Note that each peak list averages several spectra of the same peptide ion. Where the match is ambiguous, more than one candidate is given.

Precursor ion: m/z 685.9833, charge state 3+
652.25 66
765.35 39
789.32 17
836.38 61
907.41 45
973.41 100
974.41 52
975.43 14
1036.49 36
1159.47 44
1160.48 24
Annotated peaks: 789.32 is y6+, 973.41 is y8+, 974.41 is y8+ M+1, 1159.47 is y10+, 1160.48 is y10+ M+1
Leading candidate: N[+0.9840]TTYESTVDAPSIDEEKR
How sure: 60%
Other candidates: none found

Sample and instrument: Source organism: Zea mays. MS/MS fragmentation: HCD. Fragment m/z values are accurate only to about 0.5.